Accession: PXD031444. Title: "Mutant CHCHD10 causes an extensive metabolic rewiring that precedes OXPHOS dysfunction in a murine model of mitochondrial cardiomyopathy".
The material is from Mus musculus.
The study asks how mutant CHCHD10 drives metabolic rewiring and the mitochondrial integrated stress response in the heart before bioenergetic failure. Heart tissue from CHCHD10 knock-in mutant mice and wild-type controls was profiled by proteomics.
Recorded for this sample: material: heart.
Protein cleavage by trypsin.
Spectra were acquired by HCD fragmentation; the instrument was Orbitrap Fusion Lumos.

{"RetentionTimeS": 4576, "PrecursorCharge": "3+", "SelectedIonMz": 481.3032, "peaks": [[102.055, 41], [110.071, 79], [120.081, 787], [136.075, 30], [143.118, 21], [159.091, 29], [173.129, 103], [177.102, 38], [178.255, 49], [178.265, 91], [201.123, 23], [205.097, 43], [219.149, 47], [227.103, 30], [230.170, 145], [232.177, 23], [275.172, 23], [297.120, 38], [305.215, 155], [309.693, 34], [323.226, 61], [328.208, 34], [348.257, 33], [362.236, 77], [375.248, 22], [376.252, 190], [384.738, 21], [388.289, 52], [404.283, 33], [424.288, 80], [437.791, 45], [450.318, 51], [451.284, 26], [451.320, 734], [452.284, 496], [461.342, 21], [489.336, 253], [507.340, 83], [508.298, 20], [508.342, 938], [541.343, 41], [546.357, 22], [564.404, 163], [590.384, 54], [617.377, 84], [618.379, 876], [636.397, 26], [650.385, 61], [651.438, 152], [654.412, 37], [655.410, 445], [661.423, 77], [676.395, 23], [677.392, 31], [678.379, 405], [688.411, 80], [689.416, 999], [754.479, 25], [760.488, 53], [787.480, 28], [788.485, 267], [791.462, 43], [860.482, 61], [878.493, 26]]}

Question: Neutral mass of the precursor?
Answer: Using (m/z − 1.00728) × 3, the mass is 1440.888 Da.

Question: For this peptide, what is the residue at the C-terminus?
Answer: Residue: lysine (K).

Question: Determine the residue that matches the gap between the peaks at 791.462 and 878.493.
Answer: For a gap of 87.031, the match is serine (S), with residue mass 87.032.

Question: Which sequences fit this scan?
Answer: (tmtpro)-FPELSLK(tmtpro)
Confidence in the match: 95%

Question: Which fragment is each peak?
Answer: imm E 102.055, imm F 120.081, tag ion 305.215, a1 424.288, y1 451.320, b1 452.284, y2 564.404, a3 650.385, y3 651.438, b3 678.379, b4 791.462, b5-18 860.482, b5 878.493

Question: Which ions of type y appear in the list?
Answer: y1, y2 and y3.

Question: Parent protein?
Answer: Deaminated glutathione amidase (Nit1, Q8VDK1), residues 204 to 210.

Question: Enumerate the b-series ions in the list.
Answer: b1, b3, b4 and b5.

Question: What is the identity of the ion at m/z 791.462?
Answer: m/z 791.462 represents b4, namely the first 4 residues (FPEL), charge 1+.